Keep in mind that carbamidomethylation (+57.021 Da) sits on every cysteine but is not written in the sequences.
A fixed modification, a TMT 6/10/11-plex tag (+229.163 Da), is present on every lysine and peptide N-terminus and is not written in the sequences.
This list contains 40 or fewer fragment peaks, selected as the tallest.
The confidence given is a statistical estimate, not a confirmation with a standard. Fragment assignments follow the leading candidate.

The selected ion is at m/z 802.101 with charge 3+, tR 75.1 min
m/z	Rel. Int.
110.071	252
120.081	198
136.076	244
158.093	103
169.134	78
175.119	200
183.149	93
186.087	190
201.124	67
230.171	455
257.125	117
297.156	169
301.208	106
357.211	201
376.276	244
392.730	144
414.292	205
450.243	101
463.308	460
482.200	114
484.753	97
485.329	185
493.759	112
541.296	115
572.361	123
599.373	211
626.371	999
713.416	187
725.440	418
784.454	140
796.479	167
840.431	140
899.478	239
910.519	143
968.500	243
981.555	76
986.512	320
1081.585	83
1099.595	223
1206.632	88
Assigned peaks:
y(1) +K 376.276
y(2) +S 463.308
y(3) +Y 626.371
y(4) +V 725.440
y(5) +A 796.479
y(6) +N 910.519
y(7) +A 981.555
y(10) +N(-nh3)GA 1206.632
b(1) +A 301.208
b(2) +L 414.292
b(3) +A 485.329
b(4) +N 599.373
b(5) +N 713.416
b(6) +A 784.454
b(7) +D 899.478
b(8) +S 986.512
b(9) +L 1099.595
b(8)-H2O 968.500
b(9)-H2O 1081.585
internal AN-CO 158.093
internal AN 186.087
internal SL 201.124
internal AAN 257.125
Imm-Y 136.076
whole tag 230.171
Best match: ALANNADSLVN(-nh3)GAANAVYSK
Conf.: 0.70
Alternative assignments: another sequence or form [0.30]

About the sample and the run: The material is from Synechococcus elongatus PCC 7942 = FACHB-805. Experimental condition: strain: PCC 7942; time: dawn; extract: insoluble pellet fraction. The protease here was trypsin. Recorded with HCD fragmentation (instrument: Orbitrap Fusion Lumos).